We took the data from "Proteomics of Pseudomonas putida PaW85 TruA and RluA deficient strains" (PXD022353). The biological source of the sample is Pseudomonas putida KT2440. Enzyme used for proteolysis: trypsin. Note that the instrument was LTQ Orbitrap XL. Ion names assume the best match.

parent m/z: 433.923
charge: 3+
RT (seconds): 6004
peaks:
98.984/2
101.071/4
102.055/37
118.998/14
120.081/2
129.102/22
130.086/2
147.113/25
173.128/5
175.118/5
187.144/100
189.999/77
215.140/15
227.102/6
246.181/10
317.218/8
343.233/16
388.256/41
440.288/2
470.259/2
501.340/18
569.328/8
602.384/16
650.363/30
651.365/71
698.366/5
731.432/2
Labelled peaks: 147.113: y1 +K, 246.181: y2 +V, 317.218: y3 +A, 388.256: y4 +A, 501.340: y5 +L, 602.384: y6 +T, 731.432: y7 +E, 343.233: b3 +KTL, 440.288: b4 +P, 569.328: b5 +E, 698.366: b6 +E, 129.102: y1-H2O, 130.086: y1-NH3, 470.259: y9-H2O 2+, 102.055: immonium E
Assignment: KTLPEETLAAVK
Confidence: 0.99
Mods: none
Calculated mass: 1298.7446 Da
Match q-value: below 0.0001
From protein: Lysine--tRNA ligase (lysS, Q88MS3)
Species: Pseudomonas putida
Observed mass: 1298.747 Da
Residues the ladder does not order: K1-L3